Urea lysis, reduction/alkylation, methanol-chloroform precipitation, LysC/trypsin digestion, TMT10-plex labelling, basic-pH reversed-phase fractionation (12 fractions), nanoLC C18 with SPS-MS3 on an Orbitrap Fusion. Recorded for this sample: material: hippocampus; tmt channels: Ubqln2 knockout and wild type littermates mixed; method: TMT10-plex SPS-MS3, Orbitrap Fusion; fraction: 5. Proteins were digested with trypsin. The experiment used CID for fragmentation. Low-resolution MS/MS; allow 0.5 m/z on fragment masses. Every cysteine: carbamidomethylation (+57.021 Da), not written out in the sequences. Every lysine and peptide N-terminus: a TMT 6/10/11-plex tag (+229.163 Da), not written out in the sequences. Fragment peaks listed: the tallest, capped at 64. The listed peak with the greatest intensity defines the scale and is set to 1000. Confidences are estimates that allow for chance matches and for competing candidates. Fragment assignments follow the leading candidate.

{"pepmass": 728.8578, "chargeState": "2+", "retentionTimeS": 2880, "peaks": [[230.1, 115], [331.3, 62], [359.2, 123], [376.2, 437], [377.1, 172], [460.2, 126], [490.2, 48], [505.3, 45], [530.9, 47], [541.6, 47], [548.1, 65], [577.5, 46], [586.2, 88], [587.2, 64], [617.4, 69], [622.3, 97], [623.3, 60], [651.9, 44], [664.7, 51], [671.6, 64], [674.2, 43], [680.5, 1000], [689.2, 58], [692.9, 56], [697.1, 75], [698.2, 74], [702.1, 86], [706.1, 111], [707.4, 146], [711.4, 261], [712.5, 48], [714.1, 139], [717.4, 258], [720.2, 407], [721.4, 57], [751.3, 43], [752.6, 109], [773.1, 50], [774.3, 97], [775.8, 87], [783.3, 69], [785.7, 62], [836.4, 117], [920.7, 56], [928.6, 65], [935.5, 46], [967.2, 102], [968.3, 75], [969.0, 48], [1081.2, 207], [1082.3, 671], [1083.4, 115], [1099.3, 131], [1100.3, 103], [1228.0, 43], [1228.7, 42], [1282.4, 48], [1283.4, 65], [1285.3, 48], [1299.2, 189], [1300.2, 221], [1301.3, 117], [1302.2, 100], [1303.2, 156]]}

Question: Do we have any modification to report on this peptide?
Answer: The answer is no.

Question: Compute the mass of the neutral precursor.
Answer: Evaluating 2 × (m/z − 1.00728) gives 1455.701 Da.

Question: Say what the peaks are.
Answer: 376.2 -> y1, 622.3 -> y3, 751.3 -> y4, 967.2 -> y6, 359.2 -> b1, 490.2 -> b2, 706.1 -> b4, 1081.2 -> b7, 968.3 -> y6 13C

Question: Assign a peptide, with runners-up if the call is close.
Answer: EMSEEMDK [firm, 98%]

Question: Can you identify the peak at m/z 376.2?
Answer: Ion y1 is the peak at m/z 376.2: the last residue (K), charge 1+.

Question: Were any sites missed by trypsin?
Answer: None were missed.